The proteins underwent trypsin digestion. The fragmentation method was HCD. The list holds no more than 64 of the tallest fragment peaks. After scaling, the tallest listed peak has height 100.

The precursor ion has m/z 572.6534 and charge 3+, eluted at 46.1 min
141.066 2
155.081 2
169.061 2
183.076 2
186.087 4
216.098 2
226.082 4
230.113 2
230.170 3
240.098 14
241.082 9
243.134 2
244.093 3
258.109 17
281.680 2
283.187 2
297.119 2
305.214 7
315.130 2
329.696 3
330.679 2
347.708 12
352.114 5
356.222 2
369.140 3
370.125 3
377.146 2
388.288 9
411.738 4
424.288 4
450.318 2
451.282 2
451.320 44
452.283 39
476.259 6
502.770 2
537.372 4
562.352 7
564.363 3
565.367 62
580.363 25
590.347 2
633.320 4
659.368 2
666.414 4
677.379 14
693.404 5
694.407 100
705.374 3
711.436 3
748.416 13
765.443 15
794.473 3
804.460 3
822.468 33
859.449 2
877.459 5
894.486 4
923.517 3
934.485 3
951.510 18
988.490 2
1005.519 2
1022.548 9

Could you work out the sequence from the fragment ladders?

The precursor has m/z 572.6534 and charge 3+, which gives a neutral mass of 1714.938 Da.

Beginning at water plus a proton (19.018), read the y ions from the C-terminus:
y1 451.320: +432.302 = K(+304.21)
y2 580.363: +129.043 = E
y4 765.443: +185.080 = maybe A + N, or G + Q; order not shown
y5 894.486: +129.043 = E
What is left from the last y ion to MH+: 821.46 = a gap, left open

The b series goes from the N-terminus, and its starting value is a proton (1.007):
b1 452.283: +451.276 = F with the terminal +304.21
b2 565.367: +113.084 = L/I
b3 694.407: +129.040 = E
b4 822.468: +128.061 = Q
b5 951.510: +129.042 = E
b6 1022.548: +71.038 = A
(MH+ - H2O) less the final b ion: 675.39 = a gap, left open

b 1022.548 plus y 580.363 differs from the neutral mass plus two protons by 114.04 = N

The spectrum matches [+304.2071]-FIEQEANEK[+304.2071], whose calculated mass is 1714.939 Da. Telling L from I takes more than these masses.

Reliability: 99%
Identified fragments: 694.407 (b3) | 565.367 (b2) | 451.320 (y1) | 452.283 (b1) | 822.468 (b4) | 580.363 (y2) | 951.510 (b5) | 258.109 (internal EQ) | 765.443 (y4) | 240.098 (internal EQ-H2O) | 677.379 (y3-NH3) | 748.416 (y4-NH3) | 347.708 (y3^2+) | 1022.548 (b6) | 305.214 (tag ion) | 562.352 (y2-H2O) | 877.459 (y5-NH3) | 537.372 (a2) | 894.486 (y5) | 666.414 (a3) | 424.288 (a1) | 226.082 (internal NE-H2O) | 186.087 (internal AN) | 244.093 (internal NE) | 804.460 (b4-H2O) | 794.473 (a4) | 934.485 (b5-NH3) | 923.517 (a5) | 297.119 (internal EAN-H2O) | 243.134 (internal IE) | 315.130 (internal EAN) | 281.680 (y2-H2O^2+) | 230.113 (internal EQ-CO) | 216.098 (internal NE-CO) | 1005.519 (b6-NH3) | 502.770 (y6-H2O^2+)